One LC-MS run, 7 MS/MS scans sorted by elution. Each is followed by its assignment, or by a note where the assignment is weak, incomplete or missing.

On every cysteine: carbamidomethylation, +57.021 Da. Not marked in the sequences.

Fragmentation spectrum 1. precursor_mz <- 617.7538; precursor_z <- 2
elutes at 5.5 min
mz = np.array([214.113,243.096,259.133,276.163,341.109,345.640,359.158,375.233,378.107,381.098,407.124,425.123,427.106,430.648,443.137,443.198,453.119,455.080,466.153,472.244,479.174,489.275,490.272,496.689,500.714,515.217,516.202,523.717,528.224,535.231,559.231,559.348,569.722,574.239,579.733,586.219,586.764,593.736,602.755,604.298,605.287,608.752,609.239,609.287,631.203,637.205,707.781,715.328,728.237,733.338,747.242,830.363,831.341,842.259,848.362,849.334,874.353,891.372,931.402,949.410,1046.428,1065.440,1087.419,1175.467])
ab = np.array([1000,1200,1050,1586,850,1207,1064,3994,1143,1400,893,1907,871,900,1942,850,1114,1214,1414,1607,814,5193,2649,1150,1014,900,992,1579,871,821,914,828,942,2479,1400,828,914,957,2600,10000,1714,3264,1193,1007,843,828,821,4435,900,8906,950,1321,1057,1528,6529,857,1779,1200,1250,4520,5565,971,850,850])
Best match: STD[Dehydrated]TDEDNVTR 75% or STDT[Dehydrated]DEDNVTR 15%
The doubt is over which residue is modified.
Marked peaks, taking the likeliest candidate:
276.163	y2
375.233	y3
489.275	y4
604.298	y5
733.338	y6
848.362	y7
949.410	y8
1046.428	y9
523.717	y9²⁺
574.239	y10²⁺
259.133	y2-NH3
472.244	y4-NH3
715.328	y6-H2O
830.363	y7-H2O
831.341	y7-NH3
931.402	y8-H2O
728.237	b7-H2O
842.259	b8-H2O
608.752	precursor-H2O²⁺
609.239	precursor-NH3²⁺
443.137	int. D[Dehydrated]TDE

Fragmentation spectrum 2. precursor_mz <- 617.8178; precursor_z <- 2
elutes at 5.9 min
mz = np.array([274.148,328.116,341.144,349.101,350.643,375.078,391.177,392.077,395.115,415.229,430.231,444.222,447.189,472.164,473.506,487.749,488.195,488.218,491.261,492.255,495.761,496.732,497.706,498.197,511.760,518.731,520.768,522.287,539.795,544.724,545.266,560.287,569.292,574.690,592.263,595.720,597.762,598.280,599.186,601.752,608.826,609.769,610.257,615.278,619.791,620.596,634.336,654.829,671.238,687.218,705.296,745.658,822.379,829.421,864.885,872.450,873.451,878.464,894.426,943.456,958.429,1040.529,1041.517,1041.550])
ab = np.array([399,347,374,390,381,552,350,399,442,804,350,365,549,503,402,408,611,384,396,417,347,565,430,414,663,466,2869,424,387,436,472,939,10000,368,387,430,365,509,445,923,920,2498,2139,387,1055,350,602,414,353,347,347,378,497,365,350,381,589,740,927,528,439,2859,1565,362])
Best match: PPPAGAKPQEDK 45%
Marked peaks:
391.177	y3
872.450	y8
1040.529	y10
520.768	y10²⁺
569.292	y11²⁺
491.261	b6
598.280	y5-H2O
511.760	y10-H2O²⁺
560.287	y11-H2O²⁺
274.148	b3-H2O
608.826	precursor-H2O²⁺

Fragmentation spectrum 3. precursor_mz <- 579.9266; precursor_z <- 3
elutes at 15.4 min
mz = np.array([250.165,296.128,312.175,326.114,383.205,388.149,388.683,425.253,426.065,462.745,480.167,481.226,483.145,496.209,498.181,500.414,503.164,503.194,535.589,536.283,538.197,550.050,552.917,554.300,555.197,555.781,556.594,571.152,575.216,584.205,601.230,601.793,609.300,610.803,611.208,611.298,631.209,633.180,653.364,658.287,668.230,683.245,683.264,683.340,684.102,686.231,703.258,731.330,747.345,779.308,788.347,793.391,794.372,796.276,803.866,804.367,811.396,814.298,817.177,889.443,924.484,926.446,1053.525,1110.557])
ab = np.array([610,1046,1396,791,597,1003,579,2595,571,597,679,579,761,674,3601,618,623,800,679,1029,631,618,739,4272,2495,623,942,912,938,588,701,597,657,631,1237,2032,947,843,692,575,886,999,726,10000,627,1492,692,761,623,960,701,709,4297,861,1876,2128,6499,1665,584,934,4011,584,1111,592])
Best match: MQEEQ[Ammonia-loss]GQLQEELHR 45% or MQEEQGQ[Ammonia-loss]LQEELHR 15% or MQ[Ammonia-loss]EEQGQLQEELHR 15%
The doubt is over which residue is modified.
Marked peaks, taking the likeliest candidate:
312.175	y2
425.253	y3
554.300	y4
683.340	y5
811.396	y6
924.484	y7
462.745	y7²⁺
610.803	y10²⁺
803.866	y13²⁺
686.231	b6
814.298	b7
536.283	y4-H2O
793.391	y6-H2O
794.372	y6-NH3
601.793	y10-H2O²⁺
731.330	y12-NH3²⁺
611.208	b5-H2O
668.230	b6-H2O
796.276	b7-H2O
498.181	int. QEEQ[Ammonia-loss]
804.367	y13²⁺ iso1

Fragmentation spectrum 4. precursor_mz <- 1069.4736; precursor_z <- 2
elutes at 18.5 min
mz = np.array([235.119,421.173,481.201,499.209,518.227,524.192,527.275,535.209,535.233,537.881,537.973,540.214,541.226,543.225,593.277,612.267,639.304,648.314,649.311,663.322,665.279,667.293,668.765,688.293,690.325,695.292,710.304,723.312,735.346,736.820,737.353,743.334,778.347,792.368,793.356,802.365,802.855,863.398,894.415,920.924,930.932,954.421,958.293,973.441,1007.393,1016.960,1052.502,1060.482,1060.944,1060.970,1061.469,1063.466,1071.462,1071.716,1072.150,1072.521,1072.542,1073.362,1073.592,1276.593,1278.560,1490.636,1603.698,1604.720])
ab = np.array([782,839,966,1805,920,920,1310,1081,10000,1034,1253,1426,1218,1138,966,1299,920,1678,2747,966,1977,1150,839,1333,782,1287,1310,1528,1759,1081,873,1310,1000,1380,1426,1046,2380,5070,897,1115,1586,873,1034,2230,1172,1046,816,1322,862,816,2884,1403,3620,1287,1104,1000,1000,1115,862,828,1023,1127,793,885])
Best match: PHESAAAQAPENEASLPSASSS 90%
Marked peaks:
535.233	y6
648.314	y7
735.346	y8
235.119	b2
593.277	b6
792.368	b8
863.398	b9
1490.636	b15
802.365	b16²⁺
894.415	b18²⁺
973.441	b20²⁺
1016.960	b21²⁺
736.820	b15-H2O²⁺
793.356	b16-H2O²⁺
920.924	b19-H2O²⁺
1060.482	precursor-H2O²⁺
1060.970	precursor-NH3²⁺
541.226	int. PENEA

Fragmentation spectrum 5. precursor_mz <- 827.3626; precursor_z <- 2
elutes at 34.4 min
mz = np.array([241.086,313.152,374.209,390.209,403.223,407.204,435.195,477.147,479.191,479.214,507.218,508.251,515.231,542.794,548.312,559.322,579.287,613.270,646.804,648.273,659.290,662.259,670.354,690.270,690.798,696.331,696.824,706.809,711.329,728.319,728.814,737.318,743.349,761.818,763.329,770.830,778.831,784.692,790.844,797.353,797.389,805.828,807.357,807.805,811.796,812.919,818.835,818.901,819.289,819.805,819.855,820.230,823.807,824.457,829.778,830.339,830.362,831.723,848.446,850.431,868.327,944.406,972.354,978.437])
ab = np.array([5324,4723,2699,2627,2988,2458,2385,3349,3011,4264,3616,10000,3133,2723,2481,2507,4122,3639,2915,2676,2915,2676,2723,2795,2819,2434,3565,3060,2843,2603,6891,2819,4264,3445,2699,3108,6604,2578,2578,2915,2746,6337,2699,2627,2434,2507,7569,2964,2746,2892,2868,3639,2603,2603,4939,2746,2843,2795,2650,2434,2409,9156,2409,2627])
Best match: PTGGPNWDSYATTMR 99%
Marked peaks:
407.204	y3
508.251	y4
579.287	y5
944.406	y8
728.319	y13²⁺
778.831	y14²⁺
313.152	b4
690.798	y12-H2O²⁺
507.218	b6-NH3

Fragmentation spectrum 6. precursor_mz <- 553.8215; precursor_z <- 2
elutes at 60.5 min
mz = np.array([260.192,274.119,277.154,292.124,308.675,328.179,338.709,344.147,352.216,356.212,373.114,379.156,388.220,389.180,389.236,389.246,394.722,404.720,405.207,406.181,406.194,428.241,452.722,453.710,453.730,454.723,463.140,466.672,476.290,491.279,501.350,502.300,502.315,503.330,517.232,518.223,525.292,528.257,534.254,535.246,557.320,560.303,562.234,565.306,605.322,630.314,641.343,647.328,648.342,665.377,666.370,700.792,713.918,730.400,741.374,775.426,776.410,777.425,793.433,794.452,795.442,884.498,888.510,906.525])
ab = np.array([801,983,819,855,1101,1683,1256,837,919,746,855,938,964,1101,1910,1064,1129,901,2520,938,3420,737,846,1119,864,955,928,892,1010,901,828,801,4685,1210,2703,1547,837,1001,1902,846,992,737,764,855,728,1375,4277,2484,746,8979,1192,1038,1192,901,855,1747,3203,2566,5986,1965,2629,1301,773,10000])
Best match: SLLQYLEIK 99%
Marked peaks:
260.192	y2
389.236	y3
502.315	y4
665.377	y5
793.433	y6
906.525	y7
605.322	b5
648.342	y5-NH3
775.426	y6-H2O
776.410	y6-NH3
388.220	y6-H2O²⁺
888.510	y7-H2O
356.212	int. LEI
405.207	int. LQY
406.194	int. YLE

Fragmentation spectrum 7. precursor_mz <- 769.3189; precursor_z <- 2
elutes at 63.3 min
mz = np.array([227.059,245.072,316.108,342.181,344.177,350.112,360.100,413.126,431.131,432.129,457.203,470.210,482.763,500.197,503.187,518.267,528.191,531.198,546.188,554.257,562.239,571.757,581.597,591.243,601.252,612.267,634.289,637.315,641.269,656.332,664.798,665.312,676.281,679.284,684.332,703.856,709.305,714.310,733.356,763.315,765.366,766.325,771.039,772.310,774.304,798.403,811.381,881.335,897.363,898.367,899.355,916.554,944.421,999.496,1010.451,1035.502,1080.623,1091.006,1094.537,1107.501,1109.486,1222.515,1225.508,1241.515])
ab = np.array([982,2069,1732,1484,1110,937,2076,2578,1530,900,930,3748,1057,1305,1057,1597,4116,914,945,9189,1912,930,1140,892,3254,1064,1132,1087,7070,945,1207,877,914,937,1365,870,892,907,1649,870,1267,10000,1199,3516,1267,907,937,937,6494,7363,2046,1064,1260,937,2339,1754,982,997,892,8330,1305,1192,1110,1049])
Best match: ADEDPIMGFHQMF 99%
Marked peaks:
562.239	y4
709.305	y5
766.325	y6
897.363	y7
1010.451	y8
1107.501	y9
554.257	y9²⁺
1222.515	y10
676.281	y11²⁺
316.108	b3
431.131	b4
528.191	b5
641.269	b6
772.310	b7
1241.515	b11
413.126	b4-H2O
500.197	a5
245.072	int. DE
342.181	int. PIM
360.100	int. DED
470.210	int. GFHQ
898.367	y7 iso1

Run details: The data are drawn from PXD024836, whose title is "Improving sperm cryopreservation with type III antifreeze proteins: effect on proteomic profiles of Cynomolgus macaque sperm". Sample details: organism: Macaca fascicularis; material: sperm. Cleaved with trypsin. Instrument = timsTOF Pro.